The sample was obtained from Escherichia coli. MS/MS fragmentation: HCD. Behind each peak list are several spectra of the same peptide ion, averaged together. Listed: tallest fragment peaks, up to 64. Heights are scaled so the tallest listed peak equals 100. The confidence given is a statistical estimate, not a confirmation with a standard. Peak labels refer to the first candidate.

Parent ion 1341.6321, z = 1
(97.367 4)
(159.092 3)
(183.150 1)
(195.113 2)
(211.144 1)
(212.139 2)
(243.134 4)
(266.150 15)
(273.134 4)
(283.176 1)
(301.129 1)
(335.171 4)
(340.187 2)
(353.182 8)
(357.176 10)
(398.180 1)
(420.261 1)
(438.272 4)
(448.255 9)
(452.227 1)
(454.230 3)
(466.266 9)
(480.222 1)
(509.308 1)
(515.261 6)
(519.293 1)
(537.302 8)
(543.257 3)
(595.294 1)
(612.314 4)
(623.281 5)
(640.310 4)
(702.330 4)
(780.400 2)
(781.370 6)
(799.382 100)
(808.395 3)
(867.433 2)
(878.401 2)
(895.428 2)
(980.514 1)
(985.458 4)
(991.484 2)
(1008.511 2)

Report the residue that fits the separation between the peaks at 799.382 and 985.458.
The peaks are 186.076 apart, matching tryptophan (W) with residue mass 186.079.

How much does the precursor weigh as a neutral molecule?
From (m/z − 1.00728) × 1 we get 1340.625 Da.

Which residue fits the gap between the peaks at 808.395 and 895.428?
Gap of 87.033 observed, consistent with residue mass 87.032 for serine (S).

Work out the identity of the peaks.
- W immonium, 159.092
- int. PP, 195.113
- b(2), 243.134
- int. PPA, 266.150
- int. NW-CO, 273.134
- int. NW, 301.129
- int. PPAS, 353.182
- b(3), 357.176
- int. NWP, 398.180
- int. WPPA, 452.227
- int. PPASI, 466.266
- a(4), 515.261
- int. PPASIA, 537.302
- b(4), 543.257
- a(5), 612.314
- b(5), 640.310
- y(7), 702.330
- a(7), 780.400
- y(8)-H2O, 781.370
- y(8), 799.382
- b(7), 808.395
- a(8), 867.433
- b(8)-NH3, 878.401
- b(8), 895.428
- a(9), 980.514
- y(9), 985.458
- b(9)-NH3, 991.484
- b(9), 1008.511

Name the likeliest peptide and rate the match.
LENWPPASIADE (confidence 99%)

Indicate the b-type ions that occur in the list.
b2, b3, b4, b5, b7, b8 and b9.

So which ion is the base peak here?
Ion y(8) is the peak at m/z 799.382: the last 8 residues (PPASIADE), charge 1+.

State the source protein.
DNA-directed RNA polymerase subunit alpha (rpoA, P0A7Z4), residues 318 to 329.

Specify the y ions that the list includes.
y7, y8 and y9.